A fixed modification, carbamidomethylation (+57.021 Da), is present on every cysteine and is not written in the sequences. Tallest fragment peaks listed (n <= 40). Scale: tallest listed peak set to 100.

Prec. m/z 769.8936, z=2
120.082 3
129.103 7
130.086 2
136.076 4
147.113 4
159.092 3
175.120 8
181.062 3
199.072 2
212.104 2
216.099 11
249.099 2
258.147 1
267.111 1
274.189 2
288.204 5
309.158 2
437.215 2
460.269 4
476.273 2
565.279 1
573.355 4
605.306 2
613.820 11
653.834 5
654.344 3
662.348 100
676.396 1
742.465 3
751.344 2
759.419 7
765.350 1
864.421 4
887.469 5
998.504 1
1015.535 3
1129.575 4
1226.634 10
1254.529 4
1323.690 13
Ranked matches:
  SQPPNQQGEIWVR, secure, 99%
Molecular formula: C67H103N21O21 | Calculated monoisotopic mass: 1537.7637 Da | Error: +5.8 ppm | Cleavages seen: 9 of 12 | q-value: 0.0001 | Residues the ladder does not order: S1-Q2, G8-E9
Peak assignments:
175.12 → y(1) +R
274.19 → y(2) +V
460.27 → y(3) +W
573.36 → y(4) +I
759.42 → y(6) +GE
1015.54 → y(8) +QQ
1129.58 → y(9) +N
1226.63 → y(10) +P
613.82 → y(10)^2
1323.69 → y(11) +P
662.35 → y(11)^2
216.10 → b(2) +SQ
998.50 → y(8)-NH3
605.31 → y(10)-NH3^2
653.83 → y(11)-NH3^2
199.07 → b(2)-NH3
212.10 → PN internal
309.16 → PPN internal
437.22 → QPPN internal
565.28 → PPNQQ internal
159.09 → imm(W)

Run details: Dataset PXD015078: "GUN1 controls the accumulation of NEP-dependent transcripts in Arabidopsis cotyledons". The sample was taken from Arabidopsis thaliana. The sample: strain: Col-0; genotype: wild type; material: seedlings (cotyledons); treatment: none (no lincomycin); time: 6 days after sowing; extract: soluble protein fraction. Digestion of the proteins employed trypsin. Analysis was carried out on Q Exactive.